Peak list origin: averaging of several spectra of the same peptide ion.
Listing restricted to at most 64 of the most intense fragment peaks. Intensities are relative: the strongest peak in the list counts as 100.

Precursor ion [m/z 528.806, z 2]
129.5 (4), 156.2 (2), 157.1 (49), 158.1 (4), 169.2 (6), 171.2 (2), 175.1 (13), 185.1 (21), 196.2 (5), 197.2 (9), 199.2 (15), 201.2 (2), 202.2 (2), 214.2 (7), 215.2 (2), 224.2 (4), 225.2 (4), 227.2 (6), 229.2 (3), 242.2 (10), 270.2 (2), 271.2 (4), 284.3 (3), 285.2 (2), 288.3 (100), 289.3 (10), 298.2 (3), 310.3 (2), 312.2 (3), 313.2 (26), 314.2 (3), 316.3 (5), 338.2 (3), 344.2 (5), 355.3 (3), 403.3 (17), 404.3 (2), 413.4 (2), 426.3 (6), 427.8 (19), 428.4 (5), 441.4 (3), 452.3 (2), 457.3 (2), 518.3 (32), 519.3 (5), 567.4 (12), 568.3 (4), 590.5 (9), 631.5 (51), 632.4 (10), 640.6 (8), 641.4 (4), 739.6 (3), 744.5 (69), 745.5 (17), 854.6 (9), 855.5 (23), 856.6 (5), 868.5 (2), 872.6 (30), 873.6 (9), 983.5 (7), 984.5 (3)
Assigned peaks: y1 +R (175.1), y2 +I (288.3), y3 +D (403.3), y4 +D (518.3), y5 +I (631.5), y5^2+ (316.3), y6 +L (744.5), y7 +Q (872.6), b2 +AL (185.1), b3 +Q (313.2), b4 +L (426.3), y2-H2O (270.2), y2-NH3 (271.2), y7-NH3 (855.5), y7-H2O^2+ (427.8), a2 (157.1), y7-H2O or a8 (854.6), y3 isotope (404.3), y4 isotope (519.3), y5 isotope (632.4), y6 isotope (745.5), y7-NH3 isotope (856.6), y7 isotope (873.6)
Leading candidate: ALQLIDDIR
Confidence: 99%
Elemental formula: C46H81N13O15 | Monoisotopic mass: 1055.5975 Da | Bond coverage: 7 of 8

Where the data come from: This sample is of Zea mays origin. Ions fragmented via HCD. Expect fragment mass errors of up to 0.5 m/z.